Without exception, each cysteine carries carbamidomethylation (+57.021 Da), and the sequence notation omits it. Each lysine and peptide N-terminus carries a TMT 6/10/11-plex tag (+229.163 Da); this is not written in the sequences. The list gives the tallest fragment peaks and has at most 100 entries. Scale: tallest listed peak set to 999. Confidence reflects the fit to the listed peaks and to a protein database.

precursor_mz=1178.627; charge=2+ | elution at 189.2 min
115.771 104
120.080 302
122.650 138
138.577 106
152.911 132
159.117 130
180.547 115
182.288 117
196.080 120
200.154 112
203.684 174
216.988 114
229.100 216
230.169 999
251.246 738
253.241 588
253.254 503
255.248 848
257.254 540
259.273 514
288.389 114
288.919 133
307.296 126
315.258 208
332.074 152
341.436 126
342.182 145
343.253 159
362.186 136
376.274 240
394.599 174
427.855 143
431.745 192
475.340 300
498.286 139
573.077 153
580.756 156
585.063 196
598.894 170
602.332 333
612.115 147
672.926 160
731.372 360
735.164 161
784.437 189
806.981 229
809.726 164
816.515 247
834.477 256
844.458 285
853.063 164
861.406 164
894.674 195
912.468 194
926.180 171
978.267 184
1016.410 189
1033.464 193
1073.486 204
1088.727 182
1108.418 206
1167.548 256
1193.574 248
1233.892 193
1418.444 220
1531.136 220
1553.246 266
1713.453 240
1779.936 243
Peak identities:
376.274  y1
475.340  y2
816.515  y5
343.253  b1
602.332  b4
731.372  b5
844.458  b6
1193.574  b9
315.258  a1
120.080  imm(F)
230.169  intact tag
Plausible peptides:
#1 ISGDELFSDAFEPMIVK: 99%
PTMs: only the fixed ones
Cleavages seen: 8 of 16
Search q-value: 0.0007
Organism: Mytilus galloprovincialis
Order not shown by the fragments: S2-D4, F7-D9, A10-E12, P13-I15

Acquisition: In terms of species, the sample is from Mytilus galloprovincialis. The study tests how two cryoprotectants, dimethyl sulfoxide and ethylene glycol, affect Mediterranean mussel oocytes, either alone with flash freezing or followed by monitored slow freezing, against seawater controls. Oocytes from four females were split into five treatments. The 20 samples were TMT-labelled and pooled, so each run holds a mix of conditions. The peptides result from digestion with trypsin. Which instrument? LTQ Orbitrap Elite.